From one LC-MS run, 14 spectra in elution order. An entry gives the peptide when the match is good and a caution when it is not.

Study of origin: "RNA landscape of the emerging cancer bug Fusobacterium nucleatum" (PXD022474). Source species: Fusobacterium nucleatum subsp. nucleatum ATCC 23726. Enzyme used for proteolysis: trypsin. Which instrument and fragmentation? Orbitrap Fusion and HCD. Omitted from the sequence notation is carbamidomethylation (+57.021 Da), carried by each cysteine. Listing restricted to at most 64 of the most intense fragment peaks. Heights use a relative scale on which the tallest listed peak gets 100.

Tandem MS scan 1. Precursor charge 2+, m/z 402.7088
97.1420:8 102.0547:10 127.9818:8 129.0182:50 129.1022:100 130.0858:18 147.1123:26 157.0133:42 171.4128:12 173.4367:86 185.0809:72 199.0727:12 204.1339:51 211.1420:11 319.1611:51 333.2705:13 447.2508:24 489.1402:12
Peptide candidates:
1. IEDKDGK, good, 85%
Bond coverage: 4 of 6 | Species: Fusobacterium nucleatum | Neutral mass: 803.403 Da
Marked peaks:
ion	m/z
immonium E	102.0547
y1-H2O	129.1022
y1-NH3	130.0858
y1	147.1123
y2	204.1339
y3	319.1611
y4	447.2508

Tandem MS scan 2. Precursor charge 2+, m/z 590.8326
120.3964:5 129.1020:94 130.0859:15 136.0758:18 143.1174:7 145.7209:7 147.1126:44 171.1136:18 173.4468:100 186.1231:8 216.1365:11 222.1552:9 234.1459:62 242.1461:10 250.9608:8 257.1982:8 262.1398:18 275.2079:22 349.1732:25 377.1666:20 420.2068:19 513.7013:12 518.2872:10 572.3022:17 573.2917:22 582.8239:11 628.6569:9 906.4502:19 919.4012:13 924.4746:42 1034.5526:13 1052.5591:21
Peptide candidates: no reliable match
Neutral mass: 1179.651 Da

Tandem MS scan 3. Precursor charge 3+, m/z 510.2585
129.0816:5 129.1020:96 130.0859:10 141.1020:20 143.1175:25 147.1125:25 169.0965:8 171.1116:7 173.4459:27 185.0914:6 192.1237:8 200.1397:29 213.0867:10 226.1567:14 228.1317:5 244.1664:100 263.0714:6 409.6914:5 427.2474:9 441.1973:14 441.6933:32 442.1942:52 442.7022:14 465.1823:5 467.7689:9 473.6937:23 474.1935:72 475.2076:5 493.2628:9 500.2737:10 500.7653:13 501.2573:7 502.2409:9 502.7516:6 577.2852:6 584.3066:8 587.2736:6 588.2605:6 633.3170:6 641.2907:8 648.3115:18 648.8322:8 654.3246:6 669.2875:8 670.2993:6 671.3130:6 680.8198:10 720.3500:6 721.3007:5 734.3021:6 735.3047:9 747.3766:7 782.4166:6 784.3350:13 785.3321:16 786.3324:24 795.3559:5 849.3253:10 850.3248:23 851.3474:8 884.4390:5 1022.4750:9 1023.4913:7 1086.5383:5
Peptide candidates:
1. AKNIAM(+15.99)HVAAM(+15.99)DPK, good, 90%
Bond coverage: 6 of 13 | Species: Fusobacterium nucleatum | Neutral mass: 1527.754 Da
Marked peaks:
ion	m/z
y1-H2O	129.1020
y1-NH3	130.0859
y1	147.1125
b2	200.1397
y2-H2O	226.1567
y2	244.1664
b11-NH3²⁺	577.2852
y6-CH4SO	584.3066
y6	648.3115
y13-H2O²⁺	720.3500
y7	747.3766
b7	782.4166
y8	884.4390

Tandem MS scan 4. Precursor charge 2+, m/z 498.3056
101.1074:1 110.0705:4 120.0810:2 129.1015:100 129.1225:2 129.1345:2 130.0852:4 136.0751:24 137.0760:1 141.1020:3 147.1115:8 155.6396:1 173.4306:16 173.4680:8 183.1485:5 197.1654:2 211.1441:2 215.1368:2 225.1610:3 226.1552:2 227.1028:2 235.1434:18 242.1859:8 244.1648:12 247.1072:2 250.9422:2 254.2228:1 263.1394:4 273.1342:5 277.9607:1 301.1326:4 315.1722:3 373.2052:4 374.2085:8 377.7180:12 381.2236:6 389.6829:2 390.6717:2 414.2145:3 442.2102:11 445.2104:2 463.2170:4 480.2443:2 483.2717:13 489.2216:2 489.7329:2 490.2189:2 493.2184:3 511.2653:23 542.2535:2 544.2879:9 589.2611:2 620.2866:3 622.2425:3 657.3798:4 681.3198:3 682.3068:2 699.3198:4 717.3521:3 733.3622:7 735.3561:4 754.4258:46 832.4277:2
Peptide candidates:
1. LKPIYHPK, good, 95%
Bond coverage: 6 of 7 | Species: Fusobacterium nucleatum | Neutral mass: 994.597 Da
Marked peaks:
ion	m/z
immonium K	101.1074
immonium H	110.0705
y1-H2O	129.1015
y1-NH3	130.0852
immonium Y	136.0751
y1	147.1115
b2-NH3	225.1610
y2-H2O	226.1552
b2	242.1859
y2	244.1648
PIY internal	374.2085
y6²⁺	377.7180
y3	381.2236
IYH internal	414.2145
PIYH internal	511.2653
y4	544.2879
y5	657.3798
y6	754.4258

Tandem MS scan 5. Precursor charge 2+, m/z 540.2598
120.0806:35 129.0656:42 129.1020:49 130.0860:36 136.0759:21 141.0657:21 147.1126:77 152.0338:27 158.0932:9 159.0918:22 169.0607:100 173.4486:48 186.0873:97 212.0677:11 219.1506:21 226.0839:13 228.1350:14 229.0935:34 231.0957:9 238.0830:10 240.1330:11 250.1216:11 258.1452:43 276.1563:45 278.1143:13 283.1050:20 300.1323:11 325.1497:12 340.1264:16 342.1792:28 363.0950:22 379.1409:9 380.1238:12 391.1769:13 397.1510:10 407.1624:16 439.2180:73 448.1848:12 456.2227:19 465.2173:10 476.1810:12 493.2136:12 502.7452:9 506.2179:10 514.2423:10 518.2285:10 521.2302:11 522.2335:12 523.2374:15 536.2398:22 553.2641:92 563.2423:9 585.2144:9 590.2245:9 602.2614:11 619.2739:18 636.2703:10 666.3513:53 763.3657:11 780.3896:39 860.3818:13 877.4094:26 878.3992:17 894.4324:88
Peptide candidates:
1. GQNNLNYEK, firm, 99%
Bond coverage: 7 of 8 | Species: Fusobacterium nucleatum | Neutral mass: 1078.505 Da
Marked peaks:
ion	m/z
y1-H2O	129.1020
y1-NH3	130.0860
immonium Y	136.0759
y1	147.1126
a2	158.0932
b2-NH3	169.0607
b2	186.0873
NL internal	228.1350
NN internal	229.0935
y2-H2O	258.1452
y2	276.1563
NY internal	278.1143
b3-NH3	283.1050
b3	300.1323
NNL internal	342.1792
b4-NH3	397.1510
y3	439.2180
NNLN internal	456.2227
y8-H2O²⁺	502.7452
y4-NH3	536.2398
y4	553.2641
y5	666.3513
y6-NH3	763.3657
y6	780.3896
y7-NH3	877.4094
y7	894.4324

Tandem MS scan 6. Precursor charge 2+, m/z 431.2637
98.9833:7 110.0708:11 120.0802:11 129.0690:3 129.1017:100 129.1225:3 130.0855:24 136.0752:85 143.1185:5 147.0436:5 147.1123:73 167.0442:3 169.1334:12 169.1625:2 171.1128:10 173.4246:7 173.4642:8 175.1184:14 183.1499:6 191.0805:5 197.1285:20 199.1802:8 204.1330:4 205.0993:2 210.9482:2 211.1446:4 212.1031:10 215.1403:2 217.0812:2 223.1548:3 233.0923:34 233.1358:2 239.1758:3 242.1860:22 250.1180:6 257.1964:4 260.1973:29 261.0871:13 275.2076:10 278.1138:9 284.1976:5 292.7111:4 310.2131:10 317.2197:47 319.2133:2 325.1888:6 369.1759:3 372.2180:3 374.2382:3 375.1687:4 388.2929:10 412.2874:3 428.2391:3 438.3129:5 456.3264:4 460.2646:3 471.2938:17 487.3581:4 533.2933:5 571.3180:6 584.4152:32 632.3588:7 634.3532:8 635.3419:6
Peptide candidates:
1. KVYPNIK, fair, 80%
2. YNPVLKK, speculative, 5%
The fragments do not clearly separate these candidates.
Neutral mass: 860.513 Da
Marked peaks for the leading candidate:
ion	m/z
y1-H2O	129.1017
y1-NH3	130.0855
immonium Y	136.0752
y1	147.1123
b2-NH3	211.1446
y2-H2O	242.1860
y2	260.1973
y3	374.2382
y4	471.2938
y5	634.3532

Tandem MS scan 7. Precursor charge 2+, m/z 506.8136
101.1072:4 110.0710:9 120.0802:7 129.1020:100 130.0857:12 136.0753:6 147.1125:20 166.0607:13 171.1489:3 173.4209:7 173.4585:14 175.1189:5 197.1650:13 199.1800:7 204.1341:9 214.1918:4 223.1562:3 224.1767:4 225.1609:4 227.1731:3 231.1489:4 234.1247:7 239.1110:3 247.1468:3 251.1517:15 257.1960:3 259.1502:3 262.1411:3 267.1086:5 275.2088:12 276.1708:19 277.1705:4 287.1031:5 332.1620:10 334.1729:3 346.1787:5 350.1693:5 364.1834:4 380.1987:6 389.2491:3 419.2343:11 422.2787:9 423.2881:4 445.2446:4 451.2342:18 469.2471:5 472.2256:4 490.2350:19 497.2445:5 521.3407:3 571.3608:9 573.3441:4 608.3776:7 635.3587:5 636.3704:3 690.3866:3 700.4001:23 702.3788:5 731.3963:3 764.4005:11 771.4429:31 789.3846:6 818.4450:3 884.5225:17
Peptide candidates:
1. KIYSVFKK, firm, 99%
Bond coverage: 7 of 7 | Species: Fusobacterium nucleatum | Neutral mass: 1011.613 Da
Marked peaks:
ion	m/z
a1	101.1072
immonium F	120.0802
y1-H2O	129.1020
y1-NH3	130.0857
immonium Y	136.0753
y1	147.1125
a2	214.1918
b2-H2O	224.1767
b2-NH3	225.1609
y2-H2O	257.1960
y2	275.2088
YSV-H2O internal	332.1620
YSV internal	350.1693
y3	422.2787
y4	521.3407
b5-H2O	573.3441
y5	608.3776
y6	771.4429
y7	884.5225

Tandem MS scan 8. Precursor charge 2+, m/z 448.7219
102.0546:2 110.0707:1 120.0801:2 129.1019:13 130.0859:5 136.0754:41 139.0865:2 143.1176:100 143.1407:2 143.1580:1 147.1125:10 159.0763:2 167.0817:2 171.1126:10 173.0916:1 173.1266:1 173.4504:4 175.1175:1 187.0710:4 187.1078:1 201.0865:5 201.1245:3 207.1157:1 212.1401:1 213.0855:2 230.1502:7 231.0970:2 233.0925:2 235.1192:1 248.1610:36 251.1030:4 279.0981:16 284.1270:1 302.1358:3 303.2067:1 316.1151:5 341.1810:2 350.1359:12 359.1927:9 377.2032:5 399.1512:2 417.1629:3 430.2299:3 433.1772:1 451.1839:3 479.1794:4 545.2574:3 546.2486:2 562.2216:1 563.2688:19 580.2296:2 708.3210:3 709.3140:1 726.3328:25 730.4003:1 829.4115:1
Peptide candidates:
1. GIYDAETK, good, 85%
Bond coverage: 5 of 7 | Species: Fusobacterium nucleatum | Neutral mass: 895.429 Da
Marked peaks:
ion	m/z
immonium E	102.0546
y1-H2O	129.1019
y1-NH3	130.0859
immonium Y	136.0754
a2	143.1176
y1	147.1125
DA-CO internal	159.0763
b2	171.1126
AE-CO internal	173.0916
DA internal	187.0710
AE internal	201.0865
ET-H2O internal	213.0855
y2-H2O	230.1502
ET internal	231.0970
y2	248.1610
YD-CO internal	251.1030
YD internal	279.0981
AET-H2O internal	284.1270
AET internal	302.1358
DAE internal	316.1151
YDA internal	350.1359
y3-H2O	359.1927
y3	377.2032
DAET internal	417.1629
y4-H2O	430.2299
YDAE internal	479.1794
y5-H2O	545.2574
y5-NH3	546.2486
y5	563.2688
y6-H2O	708.3210
y6-NH3	709.3140
y6	726.3328

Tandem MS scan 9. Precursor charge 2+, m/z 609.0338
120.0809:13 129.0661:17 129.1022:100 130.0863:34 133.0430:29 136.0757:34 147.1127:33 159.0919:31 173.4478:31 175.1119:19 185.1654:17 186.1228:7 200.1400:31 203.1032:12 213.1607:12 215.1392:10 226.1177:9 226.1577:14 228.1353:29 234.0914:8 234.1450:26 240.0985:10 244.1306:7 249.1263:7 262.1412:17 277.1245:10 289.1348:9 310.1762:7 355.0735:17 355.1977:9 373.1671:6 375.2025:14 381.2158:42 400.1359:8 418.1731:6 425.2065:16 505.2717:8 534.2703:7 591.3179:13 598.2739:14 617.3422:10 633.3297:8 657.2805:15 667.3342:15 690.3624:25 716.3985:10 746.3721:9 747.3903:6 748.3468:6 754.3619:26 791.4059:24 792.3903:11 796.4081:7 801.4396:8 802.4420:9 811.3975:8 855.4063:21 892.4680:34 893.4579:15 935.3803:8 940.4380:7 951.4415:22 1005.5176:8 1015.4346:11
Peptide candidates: no reliable match
Neutral mass: 1216.053 Da

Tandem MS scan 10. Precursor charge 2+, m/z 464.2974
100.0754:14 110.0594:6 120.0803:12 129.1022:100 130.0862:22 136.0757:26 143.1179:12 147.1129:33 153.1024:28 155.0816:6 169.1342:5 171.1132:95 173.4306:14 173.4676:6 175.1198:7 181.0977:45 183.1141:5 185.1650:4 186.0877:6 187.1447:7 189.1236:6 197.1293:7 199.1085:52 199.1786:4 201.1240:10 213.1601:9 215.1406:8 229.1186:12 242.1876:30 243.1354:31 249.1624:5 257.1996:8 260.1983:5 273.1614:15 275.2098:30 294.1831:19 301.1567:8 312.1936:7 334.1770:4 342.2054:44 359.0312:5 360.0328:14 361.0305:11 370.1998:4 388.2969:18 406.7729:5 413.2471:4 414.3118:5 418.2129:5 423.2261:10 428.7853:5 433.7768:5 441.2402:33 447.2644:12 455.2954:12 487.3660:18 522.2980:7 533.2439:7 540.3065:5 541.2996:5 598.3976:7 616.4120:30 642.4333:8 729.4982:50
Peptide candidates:
1. ITPELVKK, fair, 70%
Neutral mass: 926.580 Da
Marked peaks:
ion	m/z
y1-H2O	129.1022
y1-NH3	130.0862
y1	147.1129
a2	187.1447
b2-H2O	197.1293
b2	215.1406
y2-H2O	257.1996
y2	275.2098
b3-H2O	294.1831
b3	312.1936
ELV internal	342.2054
b4-H2O	423.2261
b4	441.2402
parent-H2O²⁺	455.2954
y4	487.3660
y5-H2O	598.3976
y5	616.4120

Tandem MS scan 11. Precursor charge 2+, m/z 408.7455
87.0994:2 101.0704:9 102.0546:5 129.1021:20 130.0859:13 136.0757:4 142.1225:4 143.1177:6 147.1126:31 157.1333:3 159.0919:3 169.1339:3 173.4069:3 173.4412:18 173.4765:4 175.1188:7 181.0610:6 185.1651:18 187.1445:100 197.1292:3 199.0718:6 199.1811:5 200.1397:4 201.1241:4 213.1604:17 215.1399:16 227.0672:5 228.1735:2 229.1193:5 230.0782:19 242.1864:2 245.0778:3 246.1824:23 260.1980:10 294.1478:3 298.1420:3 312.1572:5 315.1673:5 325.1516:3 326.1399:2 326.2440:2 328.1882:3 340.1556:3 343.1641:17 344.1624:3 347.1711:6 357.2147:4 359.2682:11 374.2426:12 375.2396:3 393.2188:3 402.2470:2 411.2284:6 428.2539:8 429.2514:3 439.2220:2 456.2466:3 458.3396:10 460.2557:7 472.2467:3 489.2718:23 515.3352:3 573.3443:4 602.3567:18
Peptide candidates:
1. TIIDNLK, good, 90%
Bond coverage: 5 of 6 | Neutral mass: 815.476 Da
Marked peaks:
ion	m/z
y1-H2O	129.1021
y1-NH3	130.0859
y1	147.1126
a2	187.1445
b2-H2O	197.1292
ID-CO internal	201.1241
b2	215.1399
ID internal	229.1193
DN internal	230.0782
y2-H2O	242.1864
y2	260.1980
IDN internal	343.1641
y3-NH3	357.2147
y3	374.2426
IIDN internal	456.2466
y4-NH3	472.2467
y4	489.2718
y5	602.3567

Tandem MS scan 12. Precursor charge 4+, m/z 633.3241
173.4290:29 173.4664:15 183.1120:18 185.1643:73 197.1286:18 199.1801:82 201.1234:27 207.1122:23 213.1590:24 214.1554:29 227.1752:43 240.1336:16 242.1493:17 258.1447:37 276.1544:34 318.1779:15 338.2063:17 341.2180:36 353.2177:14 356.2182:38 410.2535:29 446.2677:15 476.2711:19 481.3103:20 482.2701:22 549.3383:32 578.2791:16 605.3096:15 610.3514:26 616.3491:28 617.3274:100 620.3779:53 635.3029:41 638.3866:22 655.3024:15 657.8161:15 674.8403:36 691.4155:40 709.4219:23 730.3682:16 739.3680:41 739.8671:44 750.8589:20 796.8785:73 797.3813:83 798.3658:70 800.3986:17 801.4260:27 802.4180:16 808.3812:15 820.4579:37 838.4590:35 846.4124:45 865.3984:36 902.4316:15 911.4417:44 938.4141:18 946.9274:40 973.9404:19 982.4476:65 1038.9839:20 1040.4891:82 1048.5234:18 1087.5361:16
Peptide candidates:
1. LVQLIAYNDWHETEEKDKNGK, good, 90%
Bond coverage: 12 of 20 | Species: Fusobacterium nucleatum | Neutral mass: 2529.267 Da
Marked peaks:
ion	m/z
a2	185.1643
b2	213.1590
y3	318.1779
b3	341.2180
y4	446.2677
y16³⁺	655.3024
y11²⁺	657.8161
y12²⁺	750.8589
y7-NH3	801.4260
y13²⁺	808.3812
y14²⁺	865.3984
y15-NH3²⁺	938.4141
y15²⁺	946.9274
y16-NH3²⁺	973.9404
y16²⁺	982.4476
y17²⁺	1038.9839
y9	1048.5234

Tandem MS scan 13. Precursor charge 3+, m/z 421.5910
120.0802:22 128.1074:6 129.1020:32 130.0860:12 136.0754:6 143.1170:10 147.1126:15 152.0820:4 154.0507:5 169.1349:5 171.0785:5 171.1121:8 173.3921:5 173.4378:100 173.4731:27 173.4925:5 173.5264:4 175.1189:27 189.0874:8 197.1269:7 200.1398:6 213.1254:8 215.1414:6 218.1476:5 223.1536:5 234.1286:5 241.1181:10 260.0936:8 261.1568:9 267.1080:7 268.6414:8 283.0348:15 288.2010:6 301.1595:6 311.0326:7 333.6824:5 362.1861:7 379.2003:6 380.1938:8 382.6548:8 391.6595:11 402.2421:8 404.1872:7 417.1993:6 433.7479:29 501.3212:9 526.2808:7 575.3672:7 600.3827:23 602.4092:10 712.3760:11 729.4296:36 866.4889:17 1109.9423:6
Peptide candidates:
1. LGIIHEVVNIR, firm, 99%
Bond coverage: 8 of 10 | Species: Fusobacterium nucleatum | Neutral mass: 1261.751 Da
Marked peaks:
ion	m/z
a2	143.1170
b2	171.1121
y1	175.1189
y2	288.2010
IHE internal	380.1938
y3	402.2421
y7²⁺	433.7479
y4	501.3212
y5	600.3827
y6	729.4296
y7	866.4889

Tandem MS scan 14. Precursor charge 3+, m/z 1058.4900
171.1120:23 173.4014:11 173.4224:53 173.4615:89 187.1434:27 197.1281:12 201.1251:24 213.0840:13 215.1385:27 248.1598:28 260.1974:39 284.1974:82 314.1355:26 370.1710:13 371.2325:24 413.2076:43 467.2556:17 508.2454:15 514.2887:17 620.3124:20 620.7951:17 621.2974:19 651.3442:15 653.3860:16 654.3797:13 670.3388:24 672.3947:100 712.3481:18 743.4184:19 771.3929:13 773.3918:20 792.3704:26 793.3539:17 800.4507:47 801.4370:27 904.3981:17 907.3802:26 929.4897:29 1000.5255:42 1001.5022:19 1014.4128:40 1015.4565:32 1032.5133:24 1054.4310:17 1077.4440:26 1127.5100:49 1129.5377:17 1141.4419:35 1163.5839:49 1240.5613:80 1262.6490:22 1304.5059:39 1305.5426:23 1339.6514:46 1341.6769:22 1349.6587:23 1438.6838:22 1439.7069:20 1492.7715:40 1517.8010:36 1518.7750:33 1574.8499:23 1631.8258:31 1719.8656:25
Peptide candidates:
1. KYSENYNDILVVTETVYSM(+15.99)DGDCAEIK isolated at M+1, good, 90%
Bond coverage: 13 of 26 | Neutral mass: 3172.448 Da (M+1 peak)
Marked peaks:
ion	m/z
y2	260.1974
y3-H2O	371.2325
b4	508.2454
y5	620.3124
b10²⁺	620.7951
b10²⁺ iso1	621.2974
b11²⁺	670.3388
y7	792.3704
y8	907.3802
b8	1014.4128
y26³⁺	1015.4565
y9	1054.4310
b9	1127.5100
y10	1141.4419
b10	1240.5613
y11	1304.5059
b11	1339.6514